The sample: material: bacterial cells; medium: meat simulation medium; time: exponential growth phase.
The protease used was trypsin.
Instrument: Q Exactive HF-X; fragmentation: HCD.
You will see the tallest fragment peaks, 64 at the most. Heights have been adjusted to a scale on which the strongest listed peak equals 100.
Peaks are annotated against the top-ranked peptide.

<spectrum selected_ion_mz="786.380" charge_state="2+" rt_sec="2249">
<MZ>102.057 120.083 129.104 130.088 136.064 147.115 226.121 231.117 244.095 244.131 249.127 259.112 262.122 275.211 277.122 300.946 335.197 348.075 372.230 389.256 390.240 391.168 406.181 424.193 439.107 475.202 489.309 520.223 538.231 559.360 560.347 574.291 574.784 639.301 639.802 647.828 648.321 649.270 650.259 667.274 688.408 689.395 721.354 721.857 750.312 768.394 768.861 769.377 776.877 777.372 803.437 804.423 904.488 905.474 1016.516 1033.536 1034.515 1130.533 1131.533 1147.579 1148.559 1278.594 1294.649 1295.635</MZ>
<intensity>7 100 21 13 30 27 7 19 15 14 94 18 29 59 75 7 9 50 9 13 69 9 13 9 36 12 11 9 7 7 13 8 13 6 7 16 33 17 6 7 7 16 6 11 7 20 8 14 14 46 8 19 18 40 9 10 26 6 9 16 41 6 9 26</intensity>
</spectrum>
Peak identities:
- 147.115: y1 +K
- 275.211: y2 +K
- 390.240: y3 +N(deam)
- 489.309: y4 +V
- 560.347: y5 +A
- 689.395: y6 +E
- 804.423: y7 +D
- 905.474: y8 +T
- 1034.515: y9 +E
- 1148.559: y10 +N
- 574.784: y10^2+
- 1295.635: y11 +F
- 648.321: y11^2+
- 721.857: y12^2+ +F
- 277.122: b2 +EF
- 424.193: b3 +F
- 538.231: b4 +N
- 129.104: y1-H2O
- 130.088: y1-NH3
- 372.230: y3-H2O
- 1131.533: y10-NH3
- 1278.594: y11-NH3
- 639.802: y11-NH3^2+
- 259.112: b2-H2O
- 406.181: b3-H2O
- 520.223: b4-H2O
- 649.270: b5-H2O
- 650.259: b5-NH3
- 102.057: a1
- 249.127: a2
- 777.372: p-H2O^2+
- 244.095: internal NE
- 244.131: internal N(deam)K
- 262.122: internal FN
- 391.168: internal FNE
- 120.083: F immonium
Rank 1: EFFNETDEAVN(deam)KK
Certainty: 0.98
Also possible: none
Modifications: deamidation on N11
Chemical formula: C69H102N16O26
Theoretical neutral mass: 1570.7151 Da
Bonds covered: 12 of 12
Protein match: Triosephosphate isomerase (tpiA, A0A1D2K0X9)
Location: 100-112
Organism: Brochothrix thermosphacta
Measured neutral mass: 1570.745 Da